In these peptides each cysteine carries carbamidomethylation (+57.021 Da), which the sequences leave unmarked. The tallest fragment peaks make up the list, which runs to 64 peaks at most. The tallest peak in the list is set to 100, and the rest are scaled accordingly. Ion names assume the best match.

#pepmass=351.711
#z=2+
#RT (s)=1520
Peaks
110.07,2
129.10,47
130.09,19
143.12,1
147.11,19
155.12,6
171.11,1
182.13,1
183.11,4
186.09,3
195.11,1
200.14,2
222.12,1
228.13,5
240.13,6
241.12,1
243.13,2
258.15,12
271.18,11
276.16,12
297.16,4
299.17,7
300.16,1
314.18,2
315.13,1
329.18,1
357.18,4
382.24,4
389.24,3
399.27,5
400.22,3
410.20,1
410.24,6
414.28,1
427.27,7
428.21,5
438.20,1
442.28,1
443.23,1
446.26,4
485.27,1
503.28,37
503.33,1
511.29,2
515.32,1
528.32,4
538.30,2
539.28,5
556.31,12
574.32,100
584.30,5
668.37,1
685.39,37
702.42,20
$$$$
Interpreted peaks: 129.10: y1-H2O | 130.09: y1-NH3 | 143.12: internal GL-CO | 147.11: y1 | 171.11: internal GL | 182.13: b2-H2O | 183.11: b2-NH3 | 186.09: internal AGG | 200.14: b2 | 228.13: internal GGL | 240.13: b3-NH3 | 243.13: internal LE | 258.15: y2-H2O | 276.16: y2 | 297.16: b4-NH3 | 299.17: internal AGGL | 300.16: internal GLE | 314.18: b4 | 357.18: internal GGLE | 389.24: y3 | 399.27: a5 | 410.24: b5-NH3 | 427.27: b5 | 446.26: y4 | 485.27: y5-H2O | 503.28: y5 | 528.32: a6 | 538.30: b6-H2O | 539.28: b6-NH3 | 556.31: b6 | 574.32: y6 | 702.42: prec
Top candidate: KAGGLEK
Confidence: very strong
Calculated monoisotopic mass: 701.4072 Da
Bonds covered: 6 of 6
Measured neutral mass: 701.407 Da
Order not fixed by the main ion series: none

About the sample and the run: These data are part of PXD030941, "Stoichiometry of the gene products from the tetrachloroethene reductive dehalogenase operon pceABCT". Proteolysis: trypsin. Instrument = Orbitrap Exploris 480.